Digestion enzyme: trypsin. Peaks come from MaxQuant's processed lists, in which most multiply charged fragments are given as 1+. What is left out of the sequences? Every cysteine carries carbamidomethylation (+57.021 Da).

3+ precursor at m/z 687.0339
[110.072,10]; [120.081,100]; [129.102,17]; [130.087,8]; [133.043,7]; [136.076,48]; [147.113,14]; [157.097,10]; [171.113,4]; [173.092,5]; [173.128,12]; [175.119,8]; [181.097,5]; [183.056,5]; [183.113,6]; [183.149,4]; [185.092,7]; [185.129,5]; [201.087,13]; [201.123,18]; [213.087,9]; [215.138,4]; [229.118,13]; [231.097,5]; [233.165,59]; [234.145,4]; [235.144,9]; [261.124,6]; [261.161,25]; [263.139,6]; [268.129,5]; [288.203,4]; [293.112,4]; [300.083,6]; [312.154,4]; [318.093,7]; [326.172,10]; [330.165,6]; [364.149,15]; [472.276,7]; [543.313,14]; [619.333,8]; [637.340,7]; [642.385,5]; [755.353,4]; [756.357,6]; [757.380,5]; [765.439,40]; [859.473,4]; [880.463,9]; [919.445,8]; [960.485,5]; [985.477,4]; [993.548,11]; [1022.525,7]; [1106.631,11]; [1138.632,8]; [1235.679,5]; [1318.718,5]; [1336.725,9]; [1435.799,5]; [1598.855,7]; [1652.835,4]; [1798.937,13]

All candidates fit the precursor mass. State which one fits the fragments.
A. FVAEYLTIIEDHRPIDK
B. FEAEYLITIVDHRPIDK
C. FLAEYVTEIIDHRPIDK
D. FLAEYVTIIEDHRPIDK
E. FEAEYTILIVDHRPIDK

Which one? C, FLAEYVTEIIDHRPIDK. The b and y ions that match come to 6 for A, 4 for B, 12 for C, 10 for D and 4 for E.

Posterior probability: 99%
Assigned peaks: 120.081 [immonium F], 233.165 [a2], 136.076 [immonium Y], 765.439 [y6], 261.161 [b2], 201.123 [internal-VT], 129.102 [y1-H2O], 364.149 [internal-AEY], 147.113 [y1], 229.118 [internal-ID], 1798.937 [y15], 201.087 [internal-AE], 173.128 [internal-VT-CO], 993.548 [y8], 1106.631 [y9], 110.072 [immonium H], 326.172 [internal-PID], 1336.725 [y11], 880.463 [y7], 235.144 [internal-YV-CO], 213.087 [internal-TE-H2O], 130.087 [y1-NH3], 1598.855 [y13], 472.276 [y4], 183.113 [internal-VT-H2O], 263.139 [internal-YV], 330.165 [internal-VTE], 1435.799 [y12], 1235.679 [y10], 185.129 [internal-LA], 231.097 [internal-TE], 173.092 [internal-AE-CO], 1318.718 [y11-H2O], 312.154 [internal-VTE-H2O], 293.112 [internal-EY]